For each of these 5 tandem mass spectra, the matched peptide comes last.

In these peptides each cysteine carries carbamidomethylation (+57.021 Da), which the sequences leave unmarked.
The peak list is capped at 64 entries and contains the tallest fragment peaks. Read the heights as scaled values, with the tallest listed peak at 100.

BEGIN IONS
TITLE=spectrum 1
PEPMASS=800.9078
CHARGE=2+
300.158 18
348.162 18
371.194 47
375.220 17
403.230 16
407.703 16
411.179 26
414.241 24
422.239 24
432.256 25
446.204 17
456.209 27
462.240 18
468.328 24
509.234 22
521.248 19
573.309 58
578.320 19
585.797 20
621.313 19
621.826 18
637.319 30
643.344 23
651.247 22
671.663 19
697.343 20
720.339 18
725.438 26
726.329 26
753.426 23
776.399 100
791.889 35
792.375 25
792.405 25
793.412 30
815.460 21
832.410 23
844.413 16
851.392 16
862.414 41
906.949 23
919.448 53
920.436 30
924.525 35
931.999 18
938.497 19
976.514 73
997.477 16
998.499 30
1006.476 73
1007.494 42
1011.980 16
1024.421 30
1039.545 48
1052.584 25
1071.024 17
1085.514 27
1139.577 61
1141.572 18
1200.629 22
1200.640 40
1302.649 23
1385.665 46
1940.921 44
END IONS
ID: QGLYYSLAMAQDIK
Posterior probability: 90%
Chemical formula: C72H113N17O22S; Calculated mass: 1599.7967 Da; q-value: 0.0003; From protein: ATP-binding cassette sub-family B member 5 (Abcb5, B5X0E4); Residues: 614-627
Explained peaks: 375.220 is y3; 776.399 is y7; 976.514 is y9; 1139.577 is y10; 1302.649 is y11; 462.240 is b4; 791.889 is precursor-H2O²⁺; 792.405 is precursor-NH3²⁺

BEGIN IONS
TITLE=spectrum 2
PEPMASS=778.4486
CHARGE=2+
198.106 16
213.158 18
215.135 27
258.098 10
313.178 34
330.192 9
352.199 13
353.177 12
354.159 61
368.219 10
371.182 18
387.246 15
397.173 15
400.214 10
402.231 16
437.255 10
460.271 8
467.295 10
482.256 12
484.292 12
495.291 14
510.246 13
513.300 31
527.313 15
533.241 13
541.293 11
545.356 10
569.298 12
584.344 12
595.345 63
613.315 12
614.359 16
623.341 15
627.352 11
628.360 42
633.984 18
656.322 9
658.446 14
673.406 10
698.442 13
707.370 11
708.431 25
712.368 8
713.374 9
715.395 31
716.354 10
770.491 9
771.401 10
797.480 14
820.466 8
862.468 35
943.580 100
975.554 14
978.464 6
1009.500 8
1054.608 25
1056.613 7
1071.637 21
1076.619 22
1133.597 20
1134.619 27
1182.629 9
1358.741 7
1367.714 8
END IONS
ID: ELELQPSTLLTLAK
Posterior probability: 90%
Chemical formula: C70H122N16O23; Calculated mass: 1554.8869 Da; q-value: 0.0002; From protein: Amine oxidase (Aoc1l3, Q6WIZ7); Residues: 58-71
Explained peaks: 545.356 is y5; 658.446 is y6; 943.580 is y9; 1071.637 is y10; 613.315 is b5; 1054.608 is y10-NH3; 527.313 is y10-H2O²⁺; 584.344 is y11-NH3²⁺; 354.159 is b3-H2O; 215.135 is a2

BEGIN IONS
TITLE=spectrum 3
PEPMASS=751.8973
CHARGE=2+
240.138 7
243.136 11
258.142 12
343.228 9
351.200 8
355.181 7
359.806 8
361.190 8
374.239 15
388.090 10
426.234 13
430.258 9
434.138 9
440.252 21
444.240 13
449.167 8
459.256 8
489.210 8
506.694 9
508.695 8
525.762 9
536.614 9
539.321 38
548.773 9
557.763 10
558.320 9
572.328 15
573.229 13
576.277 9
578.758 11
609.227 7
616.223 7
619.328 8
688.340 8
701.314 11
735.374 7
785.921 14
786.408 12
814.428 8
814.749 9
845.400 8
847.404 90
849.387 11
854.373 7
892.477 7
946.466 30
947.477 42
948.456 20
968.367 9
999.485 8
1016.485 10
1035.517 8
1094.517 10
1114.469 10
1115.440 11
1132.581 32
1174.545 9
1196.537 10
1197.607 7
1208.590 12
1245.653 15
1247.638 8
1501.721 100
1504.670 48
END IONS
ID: SAVLSVVPECSVQK
Posterior probability: 90%
Chemical formula: C64H111N17O22S; Calculated mass: 1501.7810 Da; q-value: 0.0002; From protein: Solute carrier family 6, member 16 (Slc6a16, A0A1L1SR47); Residues: 476-489
Explained peaks: 374.239 is y3; 847.404 is y7; 946.466 is y8; 1132.581 is y10; 1245.653 is y11; 258.142 is b3; 444.240 is y4-NH3; 240.138 is b3-H2O; 440.252 is b5-H2O; 539.321 is b6-H2O

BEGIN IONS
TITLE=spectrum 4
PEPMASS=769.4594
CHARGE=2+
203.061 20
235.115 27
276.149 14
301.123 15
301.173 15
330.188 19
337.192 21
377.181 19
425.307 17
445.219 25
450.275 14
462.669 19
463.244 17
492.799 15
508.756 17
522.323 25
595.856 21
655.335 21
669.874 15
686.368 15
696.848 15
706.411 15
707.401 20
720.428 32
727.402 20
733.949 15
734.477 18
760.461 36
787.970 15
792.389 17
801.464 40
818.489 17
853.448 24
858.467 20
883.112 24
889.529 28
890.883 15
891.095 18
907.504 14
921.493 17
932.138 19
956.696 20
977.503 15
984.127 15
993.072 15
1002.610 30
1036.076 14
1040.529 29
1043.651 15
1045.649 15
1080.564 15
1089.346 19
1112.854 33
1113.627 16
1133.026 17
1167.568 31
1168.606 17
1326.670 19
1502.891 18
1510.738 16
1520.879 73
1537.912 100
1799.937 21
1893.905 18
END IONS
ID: HPLFPLLALIFEK
Posterior probability: 85%
Alternative assignments: HPLFPLLALLFEK [10%]
Leucine and isoleucine cannot be told apart here.
Chemical formula: C78H120N16O16; Calculated mass: 1536.9068 Da
Explained peaks (top candidate): 720.428 is y6; 1043.651 is y9; 522.323 is y9²⁺; 595.856 is y10²⁺; 235.115 is b2; 818.489 is b7; 889.529 is b8; 1002.610 is b9; 330.188 is b3-H2O; 492.799 is b9-H2O²⁺; 760.461 is precursor-H2O²⁺; 1537.912 is precursor

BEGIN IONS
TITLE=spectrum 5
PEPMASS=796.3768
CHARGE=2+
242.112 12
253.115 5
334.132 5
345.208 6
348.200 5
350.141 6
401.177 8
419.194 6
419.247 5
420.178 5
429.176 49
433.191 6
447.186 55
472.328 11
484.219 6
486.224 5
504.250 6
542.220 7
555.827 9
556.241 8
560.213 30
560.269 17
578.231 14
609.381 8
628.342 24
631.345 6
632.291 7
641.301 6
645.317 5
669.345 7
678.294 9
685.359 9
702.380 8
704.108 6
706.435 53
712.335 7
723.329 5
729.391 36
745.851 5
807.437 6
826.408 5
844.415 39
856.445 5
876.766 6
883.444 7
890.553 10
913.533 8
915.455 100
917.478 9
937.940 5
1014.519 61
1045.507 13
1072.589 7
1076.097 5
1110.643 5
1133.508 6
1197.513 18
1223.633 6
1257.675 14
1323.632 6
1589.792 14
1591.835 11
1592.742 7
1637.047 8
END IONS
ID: [Gln->pyro-Glu]-QSFTMVADTPENLR
Posterior probability: 90%
Chemical formula: C68H106N18O24S; Calculated mass: 1590.7348 Da; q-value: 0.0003; From protein: LIM and SH3 domain protein 1 (Lasp1, Q61792); Residues: 60-73
Explained peaks: 628.342 is y5; 729.391 is y6; 844.415 is y7; 915.455 is y8; 1014.519 is y9; 447.186 is b4; 578.231 is b5; 826.408 is y7-H2O; 429.176 is b4-H2O; 560.213 is b5-H2O; 419.194 is a4

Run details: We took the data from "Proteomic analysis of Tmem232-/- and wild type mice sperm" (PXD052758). The sample comes from Mus musculus. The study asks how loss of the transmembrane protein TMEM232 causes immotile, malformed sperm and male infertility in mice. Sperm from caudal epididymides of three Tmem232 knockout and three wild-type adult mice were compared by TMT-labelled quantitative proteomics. The protease used was trypsin. The instrument in this experiment was timsTOF Pro. These are deconvoluted peaks, so an ion of higher charge, the precursor included, can appear at its 1+ m/z.